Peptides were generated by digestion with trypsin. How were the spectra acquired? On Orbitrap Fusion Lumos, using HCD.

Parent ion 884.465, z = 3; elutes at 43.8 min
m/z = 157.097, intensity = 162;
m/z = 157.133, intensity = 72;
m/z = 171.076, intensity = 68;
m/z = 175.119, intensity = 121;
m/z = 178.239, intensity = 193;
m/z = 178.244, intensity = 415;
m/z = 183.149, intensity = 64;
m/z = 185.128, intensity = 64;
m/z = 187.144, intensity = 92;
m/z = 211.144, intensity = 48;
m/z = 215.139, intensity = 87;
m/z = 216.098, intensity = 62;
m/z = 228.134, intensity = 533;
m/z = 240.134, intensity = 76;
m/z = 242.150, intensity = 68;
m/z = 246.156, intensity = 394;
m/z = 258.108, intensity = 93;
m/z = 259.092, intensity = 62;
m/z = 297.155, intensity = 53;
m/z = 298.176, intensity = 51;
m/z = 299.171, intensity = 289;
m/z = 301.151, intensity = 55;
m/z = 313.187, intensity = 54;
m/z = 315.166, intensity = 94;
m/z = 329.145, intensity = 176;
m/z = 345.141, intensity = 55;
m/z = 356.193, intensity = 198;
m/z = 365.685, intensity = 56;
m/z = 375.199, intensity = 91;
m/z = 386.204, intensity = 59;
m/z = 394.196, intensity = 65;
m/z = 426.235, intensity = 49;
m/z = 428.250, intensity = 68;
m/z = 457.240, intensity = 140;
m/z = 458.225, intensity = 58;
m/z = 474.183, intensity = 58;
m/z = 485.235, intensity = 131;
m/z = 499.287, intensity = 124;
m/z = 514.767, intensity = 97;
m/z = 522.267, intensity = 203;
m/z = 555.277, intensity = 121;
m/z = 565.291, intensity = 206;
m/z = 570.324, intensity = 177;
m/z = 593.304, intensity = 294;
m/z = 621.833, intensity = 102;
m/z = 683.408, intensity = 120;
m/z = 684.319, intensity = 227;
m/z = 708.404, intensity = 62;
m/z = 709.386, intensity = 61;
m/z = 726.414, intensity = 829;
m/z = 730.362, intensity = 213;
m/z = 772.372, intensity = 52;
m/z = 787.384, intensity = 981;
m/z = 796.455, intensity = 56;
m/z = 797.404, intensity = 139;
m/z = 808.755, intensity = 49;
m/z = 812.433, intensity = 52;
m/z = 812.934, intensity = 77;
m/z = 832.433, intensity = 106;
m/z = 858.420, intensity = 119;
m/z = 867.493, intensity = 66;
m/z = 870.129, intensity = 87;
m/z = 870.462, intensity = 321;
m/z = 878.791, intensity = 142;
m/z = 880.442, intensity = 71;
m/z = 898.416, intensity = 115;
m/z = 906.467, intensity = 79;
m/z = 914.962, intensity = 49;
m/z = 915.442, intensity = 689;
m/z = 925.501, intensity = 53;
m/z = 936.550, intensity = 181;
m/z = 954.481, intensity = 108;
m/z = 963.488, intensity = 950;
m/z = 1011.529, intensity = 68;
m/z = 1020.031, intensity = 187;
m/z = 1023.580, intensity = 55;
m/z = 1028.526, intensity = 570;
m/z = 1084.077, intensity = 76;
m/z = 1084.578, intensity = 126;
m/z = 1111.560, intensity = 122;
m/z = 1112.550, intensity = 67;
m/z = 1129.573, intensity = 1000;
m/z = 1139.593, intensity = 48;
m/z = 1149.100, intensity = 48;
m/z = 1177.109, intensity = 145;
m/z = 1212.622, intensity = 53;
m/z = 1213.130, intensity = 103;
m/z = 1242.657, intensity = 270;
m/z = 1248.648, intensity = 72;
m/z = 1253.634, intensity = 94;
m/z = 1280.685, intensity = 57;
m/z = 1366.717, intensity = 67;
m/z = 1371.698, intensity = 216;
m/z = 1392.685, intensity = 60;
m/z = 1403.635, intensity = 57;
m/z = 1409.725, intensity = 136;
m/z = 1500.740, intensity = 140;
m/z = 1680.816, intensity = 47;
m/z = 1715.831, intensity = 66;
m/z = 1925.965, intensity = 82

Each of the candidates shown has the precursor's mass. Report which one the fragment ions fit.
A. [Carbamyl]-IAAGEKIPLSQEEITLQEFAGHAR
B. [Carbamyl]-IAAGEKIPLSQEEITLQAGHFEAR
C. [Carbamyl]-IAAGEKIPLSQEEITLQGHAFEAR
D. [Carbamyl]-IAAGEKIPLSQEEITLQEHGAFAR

It is C, [Carbamyl]-IAAGEKIPLSQEEITLQGHAFEAR. For the b and y ions, the match counts are 34 for A, 36 for B, 40 for C and 34 for D.

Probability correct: 0.90
Peak identities: 157.10 (b1) | 175.12 (y1) | 183.15 (int(IP-CO)) | 187.14 (int(IT-CO)) | 211.14 (int(IP)) | 215.14 (int(IT)) | 216.10 (int(SQ)) | 228.13 (b2) | 242.15 (int(LQ)) | 246.16 (y2) | 258.11 (int(QE)) | 259.09 (int(EE)) | 297.16 (y5++) | 298.18 (int(PLS)) | 299.17 (b3) | 315.17 (int(GEK)) | 329.15 (int(AAGE)) | 345.14 (int(SQE)) | 356.19 (b4) | 365.69 (y6++) | 375.20 (y3) | 386.20 (int(AGEK)) | 394.20 (y7++) | 426.24 (int(PLSQ)) | 428.25 (int(GEKI)) | 457.24 (a5) | 458.23 (y8++) | 474.18 (int(SQEE)) | 485.24 (b5) | 514.77 (y9++) | 522.27 (y4) | 555.28 (int(PLSQE)) | 565.29 (y10++) | 593.30 (y5) | 621.83 (y11++) | 684.32 (int(PLSQEE)) | 708.40 (b7-H2O) | 709.39 (b7-NH3) | 726.41 (b7) | 730.36 (y6) | 787.38 (y7) | 808.76 (y22+++) | 812.43 (b15++) | 812.93 (b15++ isotope) | 832.43 (y23+++) | 858.42 (y15++) | 878.79 (precursor-NH3+++) | 898.42 (y8-NH3) | 914.96 (y16++) | 915.44 (y8) | 936.55 (b9) | 954.48 (y17-H2O++) | 963.49 (y17++) | 1020.03 (y18++) | 1023.58 (b10) | 1028.53 (y9) | 1084.08 (y19++) | 1084.58 (y19++ isotope) | 1111.56 (y10-H2O) | 1112.55 (y10-NH3) | 1129.57 (y10) | 1139.59 (y20-H2O++) | 1177.11 (y21++) | 1212.62 (y22++) | 1213.13 (y22++ isotope) | 1242.66 (y11) | 1280.69 (b12) | 1371.70 (y12) | 1409.73 (b13) | 1500.74 (y13) | 1715.83 (y15) | 1925.97 (y17)